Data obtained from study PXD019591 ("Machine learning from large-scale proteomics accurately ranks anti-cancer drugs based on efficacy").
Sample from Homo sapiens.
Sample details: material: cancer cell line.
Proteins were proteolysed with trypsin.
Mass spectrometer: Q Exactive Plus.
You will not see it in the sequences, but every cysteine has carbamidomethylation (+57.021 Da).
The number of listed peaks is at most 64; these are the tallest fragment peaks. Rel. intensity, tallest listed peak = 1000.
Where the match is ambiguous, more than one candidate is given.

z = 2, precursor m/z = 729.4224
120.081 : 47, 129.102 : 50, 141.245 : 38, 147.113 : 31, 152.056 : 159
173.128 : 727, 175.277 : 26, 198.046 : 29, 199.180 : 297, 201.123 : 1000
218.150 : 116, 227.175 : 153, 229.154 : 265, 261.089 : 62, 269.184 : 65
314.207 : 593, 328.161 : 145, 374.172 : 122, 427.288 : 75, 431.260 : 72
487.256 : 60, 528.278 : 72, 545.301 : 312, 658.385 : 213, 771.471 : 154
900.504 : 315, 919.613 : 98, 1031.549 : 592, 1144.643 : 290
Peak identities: 147.11 is y1 +K; 218.15 is y2 +A; 431.26 is y4 +NV; 545.30 is y5 +N; 658.39 is y6 +I; 771.47 is y7 +L; 900.50 is y8 +E; 1031.55 is y9 +M; 1144.64 is y10 +I; 201.12 is b2 +TV; 314.21 is b3 +L; 427.29 is b4 +I; 129.10 is y1-H2O; 528.28 is y5-NH3; 173.13 is a2; 199.18 is int. LI-CO; 227.18 is int. LI; 261.09 is int. ME; 328.16 is int. NNV; 374.17 is int. IME; 487.26 is int. LIME
Candidates:
* TVLIMELINNVAK (99%)
Modifications: none
Elemental formula: C65H116N16O19S
Theoretical neutral mass: 1456.8323 Da
Precursor mass error: -1.4 ppm
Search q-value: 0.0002
Protein: ATP synthase F(1) complex subunit beta, mitochondrial (ATP5F1B, P06576)
Position in protein: 213-225
Taxon: Homo sapiens
Residues the ladder does not order: T1-V2, N10-V11